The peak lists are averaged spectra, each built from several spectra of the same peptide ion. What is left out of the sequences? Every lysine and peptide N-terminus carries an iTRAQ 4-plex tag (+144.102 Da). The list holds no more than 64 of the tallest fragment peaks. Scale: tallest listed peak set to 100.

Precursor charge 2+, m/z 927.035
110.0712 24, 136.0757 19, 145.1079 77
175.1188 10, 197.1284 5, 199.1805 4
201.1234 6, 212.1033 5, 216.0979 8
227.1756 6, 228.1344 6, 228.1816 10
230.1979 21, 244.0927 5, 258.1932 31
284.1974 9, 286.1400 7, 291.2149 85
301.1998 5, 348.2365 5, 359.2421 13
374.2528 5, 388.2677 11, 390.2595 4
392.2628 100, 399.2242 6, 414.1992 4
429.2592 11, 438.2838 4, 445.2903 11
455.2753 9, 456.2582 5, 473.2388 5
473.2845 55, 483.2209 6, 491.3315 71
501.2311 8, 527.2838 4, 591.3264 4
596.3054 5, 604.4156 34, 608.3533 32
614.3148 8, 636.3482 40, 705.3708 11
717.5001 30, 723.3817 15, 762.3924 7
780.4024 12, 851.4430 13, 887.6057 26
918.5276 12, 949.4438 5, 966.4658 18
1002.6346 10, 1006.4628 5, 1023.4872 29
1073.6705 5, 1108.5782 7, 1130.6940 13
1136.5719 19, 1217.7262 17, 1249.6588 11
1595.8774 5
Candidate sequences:
1. ITNYSGADGILIVTK (99%)
Modified residues: only the fixed ones
Chemical formula: C78[13C]6H141N19[15N]2O25
Taxon: Plasmodium falciparum
Stretches of unproven order: none
Fragment matches: Imm-Y = 136.0757; tag ion = 145.1079; int IL-CO = 199.1805; int VT = 201.1234; int TN = 216.0979; int IL = 227.1756; a1 = 230.1979; int GAD = 244.0927; b1 = 258.1932; int GIL = 284.1974; int DGI = 286.1400; y1 = 291.2149; b2 = 359.2421; y2-H2O = 374.2528; y2 = 392.2628; int DGIL = 399.2242; a3 = 445.2903; b3-H2O = 455.2753; b3-NH3 = 456.2582; b3 = 473.2845; y3 = 491.3315; y4 = 604.4156; a4 = 608.3533; b4 = 636.3482; b5-H2O = 705.3708; y5 = 717.5001; b5 = 723.3817; b6-H2O = 762.3924; b6 = 780.4024; b7 = 851.4430; y7 = 887.6057; prec-NH3++ = 918.5276; b8-NH3 = 949.4438; b8 = 966.4658; y8 = 1002.6346; b9-NH3 = 1006.4628; b9 = 1023.4872; y9 = 1073.6705; a10 = 1108.5782; y10 = 1130.6940; b10 = 1136.5719; y11 = 1217.7262; b11 = 1249.6588; y14 = 1595.8774

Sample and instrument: organism=Plasmodium falciparum. Fragmentation type: HCD.